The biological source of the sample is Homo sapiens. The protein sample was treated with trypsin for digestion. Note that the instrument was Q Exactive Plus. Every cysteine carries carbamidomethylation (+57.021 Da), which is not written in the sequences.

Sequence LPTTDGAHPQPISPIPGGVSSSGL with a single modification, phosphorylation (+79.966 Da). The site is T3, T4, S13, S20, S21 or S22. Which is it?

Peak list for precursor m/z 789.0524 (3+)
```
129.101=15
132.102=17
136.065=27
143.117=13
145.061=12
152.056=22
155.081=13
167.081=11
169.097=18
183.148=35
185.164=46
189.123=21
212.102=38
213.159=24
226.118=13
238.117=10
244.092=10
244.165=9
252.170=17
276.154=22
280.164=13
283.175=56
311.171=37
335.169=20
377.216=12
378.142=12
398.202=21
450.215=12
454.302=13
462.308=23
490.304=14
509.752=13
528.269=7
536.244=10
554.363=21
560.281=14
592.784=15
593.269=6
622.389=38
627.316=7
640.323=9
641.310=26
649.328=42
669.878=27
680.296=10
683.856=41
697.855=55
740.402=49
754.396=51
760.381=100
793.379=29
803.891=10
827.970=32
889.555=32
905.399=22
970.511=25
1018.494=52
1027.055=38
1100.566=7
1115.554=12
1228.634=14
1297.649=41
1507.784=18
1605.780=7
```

Placement on S13 fits y5 at 450.215, y9 at 760.381 and y11 at 970.511; placement on S20 does not. Judged by y5 at 450.215, y9 at 760.381 and y11 at 970.511, the fit is to S13 and not to S21. b10^2 at 509.752, b8 at 793.379 and b12 at 1228.634 can be explained by S13 but not by T4. LPTTDGAHPQPIS(ph)PIPGGVSSSGL, with S13 as the site.

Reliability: confident, 99%
Ion assignments: {"132.102": "y1", "183.148": "a2", "189.123": "y2", "212.102": "int(PGG)", "244.092": "int(DGA)", "276.154": "y3", "311.171": "int(PGGV)", "378.142": "int(PIS(ph))", "398.202": "int(PGGVS)", "450.215": "y5", "509.752": "b10^2", "528.269": "b5", "649.328": "b13-H3PO4^2", "697.855": "b14-H3PO4^2", "754.396": "b15-H3PO4^2", "760.381": "y9", "793.379": "b8", "970.511": "y11", "1018.494": "b10", "1115.554": "b11", "1228.634": "b12", "1297.649": "b13-H3PO4", "1507.784": "b15-H3PO4", "1605.780": "b15"}